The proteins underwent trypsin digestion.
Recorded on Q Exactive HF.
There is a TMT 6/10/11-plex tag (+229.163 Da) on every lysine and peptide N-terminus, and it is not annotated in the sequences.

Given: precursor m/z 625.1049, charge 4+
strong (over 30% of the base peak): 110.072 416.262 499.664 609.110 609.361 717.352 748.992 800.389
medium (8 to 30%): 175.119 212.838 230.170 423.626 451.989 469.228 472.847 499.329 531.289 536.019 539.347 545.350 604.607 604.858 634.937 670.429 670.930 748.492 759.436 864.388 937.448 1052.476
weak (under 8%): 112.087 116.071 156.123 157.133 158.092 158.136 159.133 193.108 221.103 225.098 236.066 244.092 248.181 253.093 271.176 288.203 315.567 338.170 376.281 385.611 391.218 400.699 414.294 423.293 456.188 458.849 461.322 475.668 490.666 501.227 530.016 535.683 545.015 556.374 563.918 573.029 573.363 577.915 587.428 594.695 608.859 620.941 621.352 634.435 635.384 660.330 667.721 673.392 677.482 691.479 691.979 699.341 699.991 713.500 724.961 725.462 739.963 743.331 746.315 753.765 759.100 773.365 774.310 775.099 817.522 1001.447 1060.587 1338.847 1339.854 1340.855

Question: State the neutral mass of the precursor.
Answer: It comes to 2496.390 Da, via (m/z − 1.00728) × 4.

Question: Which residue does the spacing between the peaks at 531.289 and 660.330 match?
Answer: A residue mass of 129.043, that of glutamate (E), matches the observed gap of 129.041.

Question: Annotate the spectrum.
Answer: 175.119 y1, 288.203 y2, 416.262 y3, 531.289 y4, 660.330 y5, 717.352 y6, 864.388 y7, 1001.447 y8, 501.227 y8++, 587.428 b1, 472.847 b2++, 315.567 b2+++, 577.915 b4++, 385.611 b4+++, 634.937 b5++, 423.626 b5+++, 691.479 b6++, 461.322 b6+++, 748.992 b7++, 499.664 b7+++, 817.522 b8++, 545.350 b8+++, 775.099 b14+++, 158.092 y1-NH3, 271.176 y2-NH3, 699.341 y6-H2O, 800.389 y7-CH4SO, 937.448 y8-CH4SO, 469.228 y8-CH4SO++, 1052.476 y9-CH4SO, 609.110 precursor-CH4SO++++, 225.098 internal-DH-CO, 244.092 internal-DQ, 253.093 internal-DH, 110.072 H immonium, 112.087 R-NH3 immonium, 230.170 cleaved tag, 609.361 precursor-CH4SO++++ isotope, 691.979 b6++ isotope

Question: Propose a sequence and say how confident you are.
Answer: KKPLNIDHM[Oxidation]GEDQLR
Match probability: 99%
Runners-up: none